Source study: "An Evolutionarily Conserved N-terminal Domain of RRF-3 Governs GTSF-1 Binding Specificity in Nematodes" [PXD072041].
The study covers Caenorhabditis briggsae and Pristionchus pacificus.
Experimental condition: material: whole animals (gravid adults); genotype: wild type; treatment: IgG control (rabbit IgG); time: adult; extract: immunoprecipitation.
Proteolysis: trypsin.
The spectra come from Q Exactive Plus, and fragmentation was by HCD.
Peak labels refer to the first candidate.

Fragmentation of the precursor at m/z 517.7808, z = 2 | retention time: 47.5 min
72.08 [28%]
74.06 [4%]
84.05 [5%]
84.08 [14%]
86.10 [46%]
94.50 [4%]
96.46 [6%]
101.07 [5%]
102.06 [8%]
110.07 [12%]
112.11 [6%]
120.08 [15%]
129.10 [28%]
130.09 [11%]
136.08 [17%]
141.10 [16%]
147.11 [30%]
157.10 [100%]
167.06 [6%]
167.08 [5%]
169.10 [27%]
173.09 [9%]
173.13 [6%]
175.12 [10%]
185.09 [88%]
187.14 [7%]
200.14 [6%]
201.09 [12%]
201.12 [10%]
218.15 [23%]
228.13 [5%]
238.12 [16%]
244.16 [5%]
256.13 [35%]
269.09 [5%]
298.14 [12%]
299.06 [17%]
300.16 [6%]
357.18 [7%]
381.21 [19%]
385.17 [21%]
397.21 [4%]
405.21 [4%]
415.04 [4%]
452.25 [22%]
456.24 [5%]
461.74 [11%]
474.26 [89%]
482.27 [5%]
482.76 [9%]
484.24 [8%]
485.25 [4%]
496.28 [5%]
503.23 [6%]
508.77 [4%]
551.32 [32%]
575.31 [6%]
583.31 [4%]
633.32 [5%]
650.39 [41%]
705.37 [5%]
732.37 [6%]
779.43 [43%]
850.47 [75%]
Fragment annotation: 147.11 = y1 +K, 218.15 = y2 +A, 381.21 = y3 +Y, 452.25 = y4 +A, 551.32 = y5 +V, 650.39 = y6 +V, 779.43 = y7 +E, 850.47 = y8 +A, 474.26 = y9++ +P, 185.09 = b2 +SP, 256.13 = b3 +A, 385.17 = b4 +E, 484.24 = b5 +V, 583.31 = b6 +V, 129.10 = y1-H2O, 130.09 = y1-NH3, 200.14 = y2-H2O, 201.12 = y2-NH3, 167.08 = b2-H2O, 238.12 = b3-H2O, 157.10 = a2, 228.13 = a3, 357.18 = a4, 456.24 = a5, 508.77 = p-H2O++, 141.10 = int. PA-CO, 169.10 = int. PA, 173.09 = int. AE-CO, 201.09 = int. AE, 298.14 = int. PAE, 300.16 = int. AEV, 397.21 = int. PAEV, 405.21 = int. VAYA, 496.28 = int. PAEVV, 72.08 = V immonium, 84.05 = E-H2O immonium, 84.08 = K-NH3 immonium, 102.06 = E immonium, 136.08 = Y immonium
Suggested sequence: SPAEVVAYAK
Conf.: 0.99
Elemental formula: C47H75N11O15; Precursor error: +2.5 ppm; Share of listed intensity explained: 81%; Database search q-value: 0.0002